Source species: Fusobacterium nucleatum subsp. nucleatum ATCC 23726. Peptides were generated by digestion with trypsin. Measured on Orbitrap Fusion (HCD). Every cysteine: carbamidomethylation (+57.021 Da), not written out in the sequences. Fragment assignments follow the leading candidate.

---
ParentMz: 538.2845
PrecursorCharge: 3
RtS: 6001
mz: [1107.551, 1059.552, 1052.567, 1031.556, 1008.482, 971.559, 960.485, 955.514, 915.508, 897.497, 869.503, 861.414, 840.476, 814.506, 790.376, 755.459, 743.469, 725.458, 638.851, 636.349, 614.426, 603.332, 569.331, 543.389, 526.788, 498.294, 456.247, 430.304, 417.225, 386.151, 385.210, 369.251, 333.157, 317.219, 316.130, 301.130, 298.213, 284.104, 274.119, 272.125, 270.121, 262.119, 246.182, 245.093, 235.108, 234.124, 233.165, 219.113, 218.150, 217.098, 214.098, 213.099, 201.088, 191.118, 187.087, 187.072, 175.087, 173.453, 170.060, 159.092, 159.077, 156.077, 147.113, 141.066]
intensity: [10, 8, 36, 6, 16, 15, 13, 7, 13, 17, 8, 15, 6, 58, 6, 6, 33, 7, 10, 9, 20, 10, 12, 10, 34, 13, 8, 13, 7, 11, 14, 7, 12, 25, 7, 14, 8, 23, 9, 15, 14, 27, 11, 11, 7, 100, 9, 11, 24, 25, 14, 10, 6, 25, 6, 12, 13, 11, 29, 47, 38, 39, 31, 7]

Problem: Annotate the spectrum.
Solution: [(156.077, "y1"), (213.099, "y2"), (270.121, "y3"), (636.349, "y7"), (955.514, "y9"), (1052.567, "y10"), (526.788, "y10^2+"), (301.130, "b2"), (284.104, "b2-NH3"), (960.485, "b7-NH3"), (417.225, "PYR internal"), (159.092, "imm(W)")]

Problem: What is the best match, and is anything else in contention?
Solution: WNFLPYRPGLVGGH
Confidence: near certain, 99%

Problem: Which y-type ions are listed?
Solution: y1, y2, y3, y7, y9 and y10.

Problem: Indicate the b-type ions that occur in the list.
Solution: b2.

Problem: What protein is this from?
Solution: Nucleotide sugar dehydrogenase (wbtE, D5RFH2), residues 246 to 259.

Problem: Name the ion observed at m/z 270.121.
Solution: m/z 270.121, ion y3, the last 3 residues (GGH), charge 1+.